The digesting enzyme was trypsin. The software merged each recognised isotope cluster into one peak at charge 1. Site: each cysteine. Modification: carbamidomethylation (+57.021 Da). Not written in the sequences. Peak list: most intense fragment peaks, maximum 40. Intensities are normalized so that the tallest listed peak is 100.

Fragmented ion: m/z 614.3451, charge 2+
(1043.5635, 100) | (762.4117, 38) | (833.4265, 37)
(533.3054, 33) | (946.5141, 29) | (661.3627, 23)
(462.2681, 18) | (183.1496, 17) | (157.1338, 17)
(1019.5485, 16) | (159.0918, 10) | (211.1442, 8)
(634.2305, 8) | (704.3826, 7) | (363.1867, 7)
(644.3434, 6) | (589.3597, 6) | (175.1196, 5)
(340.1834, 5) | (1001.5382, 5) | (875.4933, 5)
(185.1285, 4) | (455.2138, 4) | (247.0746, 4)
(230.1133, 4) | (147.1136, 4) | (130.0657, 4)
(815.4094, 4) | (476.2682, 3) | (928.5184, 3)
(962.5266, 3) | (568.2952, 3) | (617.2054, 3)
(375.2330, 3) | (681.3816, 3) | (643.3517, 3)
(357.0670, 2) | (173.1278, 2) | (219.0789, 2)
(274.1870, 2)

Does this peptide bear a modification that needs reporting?
No, there is none to report.

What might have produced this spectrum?
AIPLEDLLSEK
How sure: 99%
Other possibilities: none found

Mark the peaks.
[(147.1136, "y1"), (157.1338, "a2"), (183.1496, "IP-CO internal"), (185.1285, "b2"), (211.1442, "IP internal"), (363.1867, "y3"), (455.2138, "PLED internal"), (476.2682, "y4"), (568.2952, "PLEDL internal"), (589.3597, "y5"), (681.3816, "PLEDLL internal"), (704.3826, "y6"), (815.4094, "y7-H2O"), (833.4265, "y7"), (946.5141, "y8"), (1043.5635, "y9")]

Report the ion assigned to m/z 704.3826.
m/z 704.3826, ion y6, the last 6 residues (DLLSEK), charge 1+.

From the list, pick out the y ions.
y1, y3, y4, y5, y6, y7, y8 and y9.

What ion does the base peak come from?
Assignment for m/z 1043.5635: y9, i.e. the last 9 residues (PLEDLLSEK), charge 1+.

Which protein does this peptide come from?
Ribonuclease H2 subunit B (LOC113492825, A0A7E5VDC9, Trichoplusia ni), residues 115 to 125.